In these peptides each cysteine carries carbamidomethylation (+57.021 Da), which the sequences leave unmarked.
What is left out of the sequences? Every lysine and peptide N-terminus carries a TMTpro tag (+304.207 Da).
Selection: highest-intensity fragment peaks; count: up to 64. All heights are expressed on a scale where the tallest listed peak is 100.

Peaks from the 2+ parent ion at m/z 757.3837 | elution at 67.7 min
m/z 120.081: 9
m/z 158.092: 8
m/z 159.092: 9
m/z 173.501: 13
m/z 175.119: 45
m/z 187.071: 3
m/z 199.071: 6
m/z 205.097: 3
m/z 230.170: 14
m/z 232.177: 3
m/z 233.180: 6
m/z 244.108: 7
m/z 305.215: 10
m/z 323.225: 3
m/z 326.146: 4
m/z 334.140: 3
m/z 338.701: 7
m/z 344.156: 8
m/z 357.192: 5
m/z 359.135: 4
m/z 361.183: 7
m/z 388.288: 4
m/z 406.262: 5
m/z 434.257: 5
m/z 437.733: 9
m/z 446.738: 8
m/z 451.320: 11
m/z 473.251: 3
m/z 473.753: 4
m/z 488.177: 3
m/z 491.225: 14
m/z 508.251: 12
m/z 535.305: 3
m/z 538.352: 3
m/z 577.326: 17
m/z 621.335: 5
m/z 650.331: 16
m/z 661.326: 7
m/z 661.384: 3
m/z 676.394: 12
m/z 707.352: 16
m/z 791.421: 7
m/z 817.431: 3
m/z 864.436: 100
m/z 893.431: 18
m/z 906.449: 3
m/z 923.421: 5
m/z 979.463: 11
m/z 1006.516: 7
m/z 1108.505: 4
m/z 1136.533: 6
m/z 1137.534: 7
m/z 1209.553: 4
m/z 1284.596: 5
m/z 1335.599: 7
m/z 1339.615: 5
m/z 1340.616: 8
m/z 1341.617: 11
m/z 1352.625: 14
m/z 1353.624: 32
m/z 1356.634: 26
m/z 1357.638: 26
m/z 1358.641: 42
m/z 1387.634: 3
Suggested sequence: TEDGWIFGER (99%)
Mods: only the fixed ones
Formula: C62[13C]7H101N15[15N]2O21
Share of listed intensity explained: 48%
Peak assignments: 120.081 = immonium F; 158.092 = y1-NH3; 159.092 = immonium W; 175.119 = y1; 187.071 = int. GE; 205.097 = int. FG; 244.108 = int. GW; 305.215 = tag ion; 334.140 = int. FGE; 344.156 = y3-NH3; 357.192 = int. GWI; 359.135 = int. DGW; 361.183 = y3; 406.262 = b1; 488.177 = int. EDGW; 491.225 = y4-NH3; 508.251 = y4; 535.305 = b2; 621.335 = y5; 650.331 = b3; 707.352 = b4; 864.436 = y7; 893.431 = b5; 979.463 = y8; 1006.516 = b6; 1108.505 = y9

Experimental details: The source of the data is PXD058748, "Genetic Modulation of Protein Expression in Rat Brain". Sample origin: Rattus norvegicus. Experimental condition: material: whole brain. Proteins were cut into peptides with trypsin. Spectra were recorded on Orbitrap Fusion using HCD fragmentation.